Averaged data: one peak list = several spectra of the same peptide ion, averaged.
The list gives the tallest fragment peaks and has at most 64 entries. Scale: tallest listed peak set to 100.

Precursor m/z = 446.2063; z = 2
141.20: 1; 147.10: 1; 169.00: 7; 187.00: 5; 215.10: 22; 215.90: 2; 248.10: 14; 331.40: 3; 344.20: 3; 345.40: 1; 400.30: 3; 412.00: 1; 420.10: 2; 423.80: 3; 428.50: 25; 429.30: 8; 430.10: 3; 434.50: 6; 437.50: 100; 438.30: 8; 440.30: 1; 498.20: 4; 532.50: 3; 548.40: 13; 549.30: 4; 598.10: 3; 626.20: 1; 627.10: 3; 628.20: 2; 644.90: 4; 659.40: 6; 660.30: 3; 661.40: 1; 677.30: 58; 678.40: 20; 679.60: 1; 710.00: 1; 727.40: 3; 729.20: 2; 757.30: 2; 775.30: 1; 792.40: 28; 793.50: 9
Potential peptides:
* VDENGETK (99%)
Modified residues: none | Calculated monoisotopic mass: 890.3981 Da | Matched intensity: 72% | Bonds covered: 4 of 7 | Residues the ladder does not order: N4-E6, T7-K8
Fragment annotation:
215.10,b2+
248.10,y2+
344.20,b3+
437.50,p-H2O++
498.20,b5-NH3+
548.40,y5+
549.30,y5+ isotope
659.40,y6-H2O+
677.30,y6+
678.40,y6+ isotope
727.40,b7-H2O+
792.40,y7+
793.50,y7+ isotope

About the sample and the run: Taxonomy: Escherichia coli. Fragmentation mode: CID. Fragment tolerance: 0.5 m/z.